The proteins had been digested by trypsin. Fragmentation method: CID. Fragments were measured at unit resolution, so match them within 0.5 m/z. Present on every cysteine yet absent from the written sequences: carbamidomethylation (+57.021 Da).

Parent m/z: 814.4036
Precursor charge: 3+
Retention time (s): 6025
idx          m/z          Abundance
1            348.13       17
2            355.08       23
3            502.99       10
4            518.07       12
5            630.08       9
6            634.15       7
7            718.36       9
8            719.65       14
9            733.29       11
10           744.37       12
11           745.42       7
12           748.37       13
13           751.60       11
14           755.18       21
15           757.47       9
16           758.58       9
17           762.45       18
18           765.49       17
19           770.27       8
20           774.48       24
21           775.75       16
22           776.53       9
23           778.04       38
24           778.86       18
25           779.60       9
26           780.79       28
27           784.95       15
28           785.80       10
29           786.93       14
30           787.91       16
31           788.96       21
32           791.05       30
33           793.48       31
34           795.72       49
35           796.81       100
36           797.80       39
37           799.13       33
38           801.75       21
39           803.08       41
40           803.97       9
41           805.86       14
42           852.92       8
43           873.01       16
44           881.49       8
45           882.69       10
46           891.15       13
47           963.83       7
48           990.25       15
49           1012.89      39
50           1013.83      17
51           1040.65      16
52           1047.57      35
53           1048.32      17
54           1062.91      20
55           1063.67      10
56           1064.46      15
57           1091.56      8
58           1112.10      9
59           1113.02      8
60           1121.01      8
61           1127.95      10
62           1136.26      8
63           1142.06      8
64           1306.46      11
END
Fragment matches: 348.13 = y3 | 502.99 = y9++ | 719.65 = b13++ | 744.37 = y7-H2O | 762.45 = y7 | 765.49 = a7 | 793.48 = b7 | 881.49 = y16++ | 1047.57 = b19++ | 1062.91 = y19++ | 1064.46 = b10 | 1136.26 = y20++
Hits:
1) AVFQAYIEAAEIMLEEDVASNK - confident
Calculated mass: 2440.1832 Da
Precursor mass error: +2.4 ppm
Intensity explained: 18%
Cleavages seen: 8 of 21
Order taken from the database: A1-V2, Q4-Y6, E8-A10, E11-M13, L14-E15, E16-A19, S20-K22